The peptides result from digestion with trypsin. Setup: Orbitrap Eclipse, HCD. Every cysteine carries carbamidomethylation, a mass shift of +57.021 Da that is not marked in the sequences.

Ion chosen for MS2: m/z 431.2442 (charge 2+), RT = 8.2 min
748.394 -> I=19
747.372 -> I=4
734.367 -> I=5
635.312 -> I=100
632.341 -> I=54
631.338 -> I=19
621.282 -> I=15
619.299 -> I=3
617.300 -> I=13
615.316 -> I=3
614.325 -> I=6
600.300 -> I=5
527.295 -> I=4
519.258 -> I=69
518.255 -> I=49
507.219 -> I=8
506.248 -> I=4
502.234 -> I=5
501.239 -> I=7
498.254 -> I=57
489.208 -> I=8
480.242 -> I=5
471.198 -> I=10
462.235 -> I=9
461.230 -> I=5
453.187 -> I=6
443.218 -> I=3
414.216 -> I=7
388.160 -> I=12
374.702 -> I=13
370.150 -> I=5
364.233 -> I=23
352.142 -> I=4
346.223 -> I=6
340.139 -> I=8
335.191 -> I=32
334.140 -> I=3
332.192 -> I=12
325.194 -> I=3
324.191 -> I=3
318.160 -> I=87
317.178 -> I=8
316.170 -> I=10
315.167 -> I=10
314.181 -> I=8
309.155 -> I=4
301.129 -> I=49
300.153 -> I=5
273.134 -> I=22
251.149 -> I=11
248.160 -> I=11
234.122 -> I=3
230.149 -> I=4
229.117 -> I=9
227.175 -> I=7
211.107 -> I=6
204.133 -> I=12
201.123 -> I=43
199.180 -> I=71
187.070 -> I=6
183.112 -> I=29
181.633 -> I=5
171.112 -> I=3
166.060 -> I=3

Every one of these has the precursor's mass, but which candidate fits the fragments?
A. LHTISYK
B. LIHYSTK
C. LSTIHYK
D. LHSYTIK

The peptide is LIHYSTK (B). Tally of matched b and y ions: 3 for A, 11 for B, 3 for C and 4 for D.

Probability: 0.99
Interpreted peaks:
199.180,a2+
227.175,b2+
230.149,y2-H2O+
248.160,y2+
251.149,int IH
273.134,int HY-CO
301.129,int HY
309.155,y5-H2O++
317.178,y3-H2O+
318.160,y5++
335.191,y3+
346.223,b3-H2O+
364.233,b3+
370.150,int HYS-H2O
374.702,y6++
388.160,int HYS
480.242,y4-H2O+
489.208,int HYST
498.254,y4+
527.295,b4+
614.325,b5+
617.300,y5-H2O+
635.312,y5+
748.394,y6+